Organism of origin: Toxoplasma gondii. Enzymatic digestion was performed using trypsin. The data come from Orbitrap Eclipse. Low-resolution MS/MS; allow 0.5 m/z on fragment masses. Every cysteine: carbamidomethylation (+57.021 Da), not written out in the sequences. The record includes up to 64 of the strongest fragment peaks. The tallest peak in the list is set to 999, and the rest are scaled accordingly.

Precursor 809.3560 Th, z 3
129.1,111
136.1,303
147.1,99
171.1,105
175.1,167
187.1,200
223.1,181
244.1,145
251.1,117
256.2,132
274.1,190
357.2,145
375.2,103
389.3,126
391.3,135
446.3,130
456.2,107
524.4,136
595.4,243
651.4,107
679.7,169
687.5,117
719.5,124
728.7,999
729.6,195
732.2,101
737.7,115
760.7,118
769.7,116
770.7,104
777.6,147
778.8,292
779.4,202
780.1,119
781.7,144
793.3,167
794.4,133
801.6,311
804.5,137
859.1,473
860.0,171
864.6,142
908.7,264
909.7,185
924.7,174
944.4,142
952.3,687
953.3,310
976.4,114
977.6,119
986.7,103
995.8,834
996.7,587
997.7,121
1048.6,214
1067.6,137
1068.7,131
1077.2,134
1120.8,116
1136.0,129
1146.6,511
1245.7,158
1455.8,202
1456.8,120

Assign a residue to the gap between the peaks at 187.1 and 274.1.
The gap is 87.0, which matches serine (S), residue mass 87.0.

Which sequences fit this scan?
ADSYSSVCTPGPHAGTGADFLCR - very high, 99%

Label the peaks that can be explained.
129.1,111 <none>
136.1,303 <imm. Y>
147.1,99 <none>
171.1,105 <none>
175.1,167 <y1>
187.1,200 <b2>
223.1,181 <none>
244.1,145 <none>
251.1,117 <none>
256.2,132 <b3-H2O>
274.1,190 <b3>
357.2,145 <none>
375.2,103 <none>
389.3,126 <none>
391.3,135 <y6++>
446.3,130 <none>
456.2,107 <none>
524.4,136 <b5>
595.4,243 <y4>
651.4,107 <y12++>
679.7,169 <y13++>
687.5,117 <none>
719.5,124 <none>
728.7,999 <y14++>
729.6,195 <none>
732.2,101 <none>
737.7,115 <none>
760.7,118 <none>
769.7,116 <none>
770.7,104 <none>
777.6,147 <none>
778.8,292 <y15++>
779.4,202 <none>
780.1,119 <none>
781.7,144 <y6>
793.3,167 <none>
794.4,133 <none>
801.6,311 <none>
804.5,137 <none>
859.1,473 <y16++ or b18++>
860.0,171 <none>
864.6,142 <none>
908.7,264 <y17++>
909.7,185 <none>
924.7,174 <none>
944.4,142 <none>
952.3,687 <y18++>
953.3,310 <none>
976.4,114 <none>
977.6,119 <none>
986.7,103 <y19-H2O++>
995.8,834 <y19++>
996.7,587 <none>
997.7,121 <none>
1048.6,214 <none>
1067.6,137 <y10>
1068.7,131 <none>
1077.2,134 <y20++>
1120.8,116 <y21++>
1136.0,129 <none>
1146.6,511 <none>
1245.7,158 <none>
1455.8,202 <y14>
1456.8,120 <y14 13C>

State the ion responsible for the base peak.
The identity of the m/z 728.7 peak is y14++: the last 14 residues (PGPHAGTGADFLCR), charge 2+.

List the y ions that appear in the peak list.
y1, y4, y6, y10, y12, y13, y14, y15, y17, y18, y19, y20 and y21.

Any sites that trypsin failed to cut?
No.